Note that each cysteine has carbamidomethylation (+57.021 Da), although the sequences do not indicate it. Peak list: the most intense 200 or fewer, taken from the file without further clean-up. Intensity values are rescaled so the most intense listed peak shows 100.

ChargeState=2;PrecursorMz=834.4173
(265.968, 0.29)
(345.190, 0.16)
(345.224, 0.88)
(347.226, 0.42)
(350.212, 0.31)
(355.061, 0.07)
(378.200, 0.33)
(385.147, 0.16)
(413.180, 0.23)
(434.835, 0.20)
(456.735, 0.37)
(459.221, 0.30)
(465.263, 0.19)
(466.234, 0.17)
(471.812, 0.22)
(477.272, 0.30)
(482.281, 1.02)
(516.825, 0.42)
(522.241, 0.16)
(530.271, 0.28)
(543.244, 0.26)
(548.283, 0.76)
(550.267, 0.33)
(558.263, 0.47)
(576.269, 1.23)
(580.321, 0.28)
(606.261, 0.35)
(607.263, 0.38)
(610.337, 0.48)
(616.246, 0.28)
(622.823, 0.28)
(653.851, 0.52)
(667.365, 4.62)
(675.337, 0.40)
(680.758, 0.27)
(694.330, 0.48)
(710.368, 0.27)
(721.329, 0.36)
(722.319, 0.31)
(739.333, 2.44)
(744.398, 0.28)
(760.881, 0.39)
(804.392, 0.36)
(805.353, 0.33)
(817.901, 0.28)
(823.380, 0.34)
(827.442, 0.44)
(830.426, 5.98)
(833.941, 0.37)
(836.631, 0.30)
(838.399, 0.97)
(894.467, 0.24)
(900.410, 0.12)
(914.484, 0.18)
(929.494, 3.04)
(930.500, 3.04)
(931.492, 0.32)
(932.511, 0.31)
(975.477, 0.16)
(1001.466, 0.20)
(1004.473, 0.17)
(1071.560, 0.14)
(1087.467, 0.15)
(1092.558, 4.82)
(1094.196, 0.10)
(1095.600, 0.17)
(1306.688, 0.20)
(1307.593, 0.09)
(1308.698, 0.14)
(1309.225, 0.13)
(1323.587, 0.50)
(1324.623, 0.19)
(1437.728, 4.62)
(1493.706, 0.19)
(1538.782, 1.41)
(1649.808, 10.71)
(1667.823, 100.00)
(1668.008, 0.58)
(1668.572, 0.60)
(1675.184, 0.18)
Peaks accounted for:
* 345.224 = y3 +GIR
* 482.281 = y4 +H
* 610.337 = y5 +Q
* 667.365 = y6 +G
* 830.426 = y7 +Y
* 929.494 = y8 +V
* 1092.558 = y9 +Y
* 1306.688 = y10 +K(+86.04)
* 653.851 = y10++
* 1437.728 = y11 +M
* 1538.782 = y12 +T
* 576.269 = b4
* 739.333 = b5 +Y
* 838.399 = b6 +V
* 1001.466 = b7 +Y
* 1493.706 = b12
* 456.735 = y8-NH3++
* 760.881 = y12-H2O++
* 558.263 = b4-H2O
* 1667.823 = parent
* 477.272 = int K(+86.04)YV
* 930.500 = y8 isotope
Match: ETMK(+86.04)YVYGQHGIR (85%); something else (15%)
PTMs: hydroxyisobutyrylation on K4; Precursor error: +3.8 ppm; Backbone bonds with an ion: 11 of 12; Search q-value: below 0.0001

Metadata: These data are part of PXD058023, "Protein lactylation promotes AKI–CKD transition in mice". Biological source: Mus musculus. Experimental condition: material: kidney. The peptides result from digestion with trypsin. Tandem mass spectra were obtained on timsTOF Pro. Fragment m/z values are singly charged equivalents where a charge could be assigned, and as recorded otherwise.